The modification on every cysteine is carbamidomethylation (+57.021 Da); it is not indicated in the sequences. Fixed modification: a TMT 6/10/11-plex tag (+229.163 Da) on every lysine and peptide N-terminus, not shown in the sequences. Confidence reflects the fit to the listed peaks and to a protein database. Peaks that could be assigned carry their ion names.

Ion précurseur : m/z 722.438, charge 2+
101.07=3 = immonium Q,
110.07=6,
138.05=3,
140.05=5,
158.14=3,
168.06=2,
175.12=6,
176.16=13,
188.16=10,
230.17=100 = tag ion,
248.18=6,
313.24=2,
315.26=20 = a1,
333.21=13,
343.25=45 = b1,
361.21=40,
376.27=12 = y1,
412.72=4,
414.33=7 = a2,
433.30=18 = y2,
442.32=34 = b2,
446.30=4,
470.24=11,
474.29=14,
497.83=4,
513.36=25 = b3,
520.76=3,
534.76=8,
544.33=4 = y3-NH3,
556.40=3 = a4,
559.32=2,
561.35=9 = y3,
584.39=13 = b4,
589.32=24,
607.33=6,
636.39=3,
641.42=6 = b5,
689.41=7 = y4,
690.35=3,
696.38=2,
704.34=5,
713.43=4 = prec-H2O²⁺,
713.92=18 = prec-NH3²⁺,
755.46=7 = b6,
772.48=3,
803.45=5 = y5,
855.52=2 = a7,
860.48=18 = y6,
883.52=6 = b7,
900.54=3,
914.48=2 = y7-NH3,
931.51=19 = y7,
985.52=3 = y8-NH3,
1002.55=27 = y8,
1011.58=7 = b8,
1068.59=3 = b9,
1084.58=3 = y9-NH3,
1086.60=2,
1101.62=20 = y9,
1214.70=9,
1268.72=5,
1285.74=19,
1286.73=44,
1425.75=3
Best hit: LVAAGNQQGK, high, 99%
Modified residues: only the fixed ones
Formula: C57[13C]8H112N16[15N]2O18
Calculated monoisotopic mass: 1442.8611 Da
Explained intensity: 61%
Backbone bonds with an ion: 9 of 9
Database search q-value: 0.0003
Protein: Polycomb protein EED (NEMVEDRAFT_v1g102199, A7S2L1)
Species: Nematostella vectensis
Observed mass: 1442.861 Da
Order taken from the database: none

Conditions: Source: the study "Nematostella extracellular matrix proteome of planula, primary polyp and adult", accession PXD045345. Species of origin: Nematostella vectensis. Experimental condition: material: decellularized mesoglea (extracellular matrix). Proteins were digested with trypsin. The instrument was Q Exactive.